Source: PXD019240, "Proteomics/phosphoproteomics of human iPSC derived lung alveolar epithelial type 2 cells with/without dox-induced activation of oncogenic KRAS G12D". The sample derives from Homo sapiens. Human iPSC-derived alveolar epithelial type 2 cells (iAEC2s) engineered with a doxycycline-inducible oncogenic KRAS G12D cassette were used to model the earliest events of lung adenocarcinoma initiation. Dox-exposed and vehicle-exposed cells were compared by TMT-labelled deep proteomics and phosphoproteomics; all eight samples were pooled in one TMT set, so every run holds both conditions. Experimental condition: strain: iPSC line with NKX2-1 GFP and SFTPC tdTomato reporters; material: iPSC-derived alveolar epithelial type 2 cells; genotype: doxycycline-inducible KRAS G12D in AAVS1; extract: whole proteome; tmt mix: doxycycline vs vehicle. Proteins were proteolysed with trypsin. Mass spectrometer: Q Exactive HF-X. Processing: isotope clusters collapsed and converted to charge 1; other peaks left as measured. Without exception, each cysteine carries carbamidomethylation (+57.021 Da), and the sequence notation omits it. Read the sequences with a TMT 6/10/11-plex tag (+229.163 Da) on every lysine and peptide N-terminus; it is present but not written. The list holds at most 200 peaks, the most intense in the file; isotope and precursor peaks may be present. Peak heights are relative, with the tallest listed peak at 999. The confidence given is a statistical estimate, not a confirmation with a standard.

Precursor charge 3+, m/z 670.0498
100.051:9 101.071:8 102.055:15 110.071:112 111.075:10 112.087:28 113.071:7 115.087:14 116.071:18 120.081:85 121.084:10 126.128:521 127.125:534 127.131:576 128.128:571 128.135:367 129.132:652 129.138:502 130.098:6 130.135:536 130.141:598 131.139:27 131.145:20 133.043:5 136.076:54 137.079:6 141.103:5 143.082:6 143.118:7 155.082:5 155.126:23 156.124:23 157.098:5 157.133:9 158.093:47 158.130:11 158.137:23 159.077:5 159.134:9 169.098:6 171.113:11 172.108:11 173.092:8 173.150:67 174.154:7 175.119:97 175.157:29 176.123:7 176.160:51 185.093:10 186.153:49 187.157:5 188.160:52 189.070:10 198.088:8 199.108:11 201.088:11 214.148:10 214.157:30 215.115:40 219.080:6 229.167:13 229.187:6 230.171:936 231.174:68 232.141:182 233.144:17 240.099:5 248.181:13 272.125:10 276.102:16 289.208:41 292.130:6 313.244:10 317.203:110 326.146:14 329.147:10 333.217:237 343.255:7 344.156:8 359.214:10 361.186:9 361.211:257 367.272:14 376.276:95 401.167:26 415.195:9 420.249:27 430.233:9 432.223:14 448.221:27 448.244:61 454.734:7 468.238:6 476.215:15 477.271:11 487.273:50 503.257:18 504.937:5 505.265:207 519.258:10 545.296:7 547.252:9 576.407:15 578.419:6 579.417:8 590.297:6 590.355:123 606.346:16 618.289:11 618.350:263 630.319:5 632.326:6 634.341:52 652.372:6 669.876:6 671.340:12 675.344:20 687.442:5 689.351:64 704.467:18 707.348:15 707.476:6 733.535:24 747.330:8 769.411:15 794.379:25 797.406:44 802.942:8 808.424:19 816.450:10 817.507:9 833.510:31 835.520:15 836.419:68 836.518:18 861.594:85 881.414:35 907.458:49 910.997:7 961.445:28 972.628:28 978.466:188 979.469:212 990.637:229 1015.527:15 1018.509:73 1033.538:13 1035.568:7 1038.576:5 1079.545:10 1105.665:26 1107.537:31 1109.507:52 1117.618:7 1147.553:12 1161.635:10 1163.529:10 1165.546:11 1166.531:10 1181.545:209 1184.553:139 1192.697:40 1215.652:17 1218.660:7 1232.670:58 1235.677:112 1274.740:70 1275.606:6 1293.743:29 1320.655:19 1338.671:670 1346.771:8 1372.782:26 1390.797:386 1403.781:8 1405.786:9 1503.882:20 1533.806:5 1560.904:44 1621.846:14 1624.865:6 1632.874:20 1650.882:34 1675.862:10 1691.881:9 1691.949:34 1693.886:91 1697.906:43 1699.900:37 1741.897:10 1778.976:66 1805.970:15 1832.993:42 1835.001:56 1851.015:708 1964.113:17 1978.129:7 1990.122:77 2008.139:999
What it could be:
* SMGLPTSDEQKK	0.99
PTMs: only the fixed ones | Calculated monoisotopic mass: 2007.1279 Da | Intensity explained: 61% | Species: Homo sapiens | Residues whose order the peaks leave open: none
Annotated peaks: 376.28 y1, 733.54 y2, 367.27 y2²⁺, 861.59 y3, 990.64 y4, 1105.67 y5, 1192.70 y6, 1293.74 y7, 1390.80 y8, 1503.88 y9, 1560.90 y10, 1691.95 y11, 317.20 b1, 448.24 b2, 505.27 b3, 618.35 b4, 816.45 b6, 1018.51 b8, 1147.55 b9, 1275.61 b10, 1632.87 b11, 972.63 y4-H2O, 1372.78 y8-H2O, 430.23 b2-H2O, 808.42 b11-NH3²⁺, 289.21 a1, 420.25 a2, 477.27 a3, 590.36 a4, 2008.14 p, 401.17 internal-PTSD, 101.07 imm. Q, 102.06 imm. E, 230.17 cleaved tag, 126.13 reporter ion, 127.13 reporter ion, 127.13 reporter ion, 128.13 reporter ion, 128.14 reporter ion, 129.13 reporter ion, 129.14 reporter ion, 130.14 reporter ion, 130.14 reporter ion, 131.14 reporter ion, 131.15 reporter ion, 231.17 cleaved tag isotope